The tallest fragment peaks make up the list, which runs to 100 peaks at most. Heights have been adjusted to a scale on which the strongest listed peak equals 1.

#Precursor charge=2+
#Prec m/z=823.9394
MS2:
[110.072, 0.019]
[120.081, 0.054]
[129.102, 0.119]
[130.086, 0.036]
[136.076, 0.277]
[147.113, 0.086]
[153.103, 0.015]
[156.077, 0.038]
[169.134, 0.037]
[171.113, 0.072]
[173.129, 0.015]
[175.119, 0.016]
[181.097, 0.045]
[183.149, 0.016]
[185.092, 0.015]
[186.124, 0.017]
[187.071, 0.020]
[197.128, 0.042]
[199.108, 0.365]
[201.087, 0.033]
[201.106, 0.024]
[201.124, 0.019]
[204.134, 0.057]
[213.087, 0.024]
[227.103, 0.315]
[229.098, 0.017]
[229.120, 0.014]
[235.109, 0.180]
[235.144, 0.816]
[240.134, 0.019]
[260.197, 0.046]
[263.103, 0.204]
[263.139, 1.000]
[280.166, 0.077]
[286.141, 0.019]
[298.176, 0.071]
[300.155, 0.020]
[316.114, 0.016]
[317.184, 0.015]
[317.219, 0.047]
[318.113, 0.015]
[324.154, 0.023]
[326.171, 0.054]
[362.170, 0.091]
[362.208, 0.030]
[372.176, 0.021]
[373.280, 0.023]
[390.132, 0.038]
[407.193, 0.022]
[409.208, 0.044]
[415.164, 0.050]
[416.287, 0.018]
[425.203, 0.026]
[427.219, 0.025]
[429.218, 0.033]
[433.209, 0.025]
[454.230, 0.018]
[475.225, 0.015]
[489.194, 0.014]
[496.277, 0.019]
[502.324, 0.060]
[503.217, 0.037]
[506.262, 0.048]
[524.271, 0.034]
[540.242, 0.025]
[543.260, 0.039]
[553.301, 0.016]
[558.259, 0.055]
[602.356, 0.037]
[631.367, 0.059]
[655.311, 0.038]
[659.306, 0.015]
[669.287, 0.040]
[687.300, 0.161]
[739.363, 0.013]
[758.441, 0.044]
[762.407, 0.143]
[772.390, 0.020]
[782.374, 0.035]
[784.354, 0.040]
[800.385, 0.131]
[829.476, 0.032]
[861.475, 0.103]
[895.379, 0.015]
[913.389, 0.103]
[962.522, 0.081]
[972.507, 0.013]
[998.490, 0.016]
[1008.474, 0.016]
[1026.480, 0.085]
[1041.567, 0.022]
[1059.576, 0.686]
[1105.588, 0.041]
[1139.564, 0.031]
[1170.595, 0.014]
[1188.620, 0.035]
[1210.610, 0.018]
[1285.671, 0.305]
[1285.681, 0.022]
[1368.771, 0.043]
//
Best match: VYVPEPTVMEEIIK
Reliability: 0.99
Other contenders: -
Monoisotopic mass: 1645.8637 Da
Precursor mass error: +0.3 ppm
Explained intensity: 72%
Cleavages seen: 12 of 13
Measured neutral mass: 1645.864 Da
Specificity: one end was not made by the enzyme
Order not shown by the fragments: V1-Y2
Explained peaks: 129.102 [y1-H2O], 130.086 [y1-NH3], 136.076 [immonium Y], 147.113 [y1], 169.134 [VP-CO internal], 171.113 [PT-CO internal], 173.129 [TV-CO internal], 181.097 [PT-H2O internal], 197.128 [VP internal], 199.108 [PT internal], 201.124 [TV internal], 227.103 [PE internal], 235.144 [a2], 260.197 [y2], 263.139 [b2], 280.166 [PTV-H2O internal], 298.176 [PTV internal], 324.154 [PEP internal], 326.171 [VPE internal], 362.208 [b3], 372.176 [EEI internal], 373.280 [y3], 390.132 [MEE internal], 425.203 [PEPT internal], 427.219 [EPTV internal], 429.218 [PTVM internal], 502.324 [y4], 503.217 [MEEI internal], 524.271 [PEPTV internal], 558.259 [PTVME internal], 631.367 [y5], 655.311 [PEPTVM internal], 687.300 [PTVMEE internal], 762.407 [y6], 861.475 [y7], 962.522 [y8], 1041.567 [y9-H2O], 1059.576 [y9], 1188.620 [y10], 1285.671 [y11]

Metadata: The study covers Spodoptera frugiperda and Trichoplusia ni. The sample was digested using trypsin. Where isotope peaks gave a fragment's charge, it was converted to its singly charged m/z.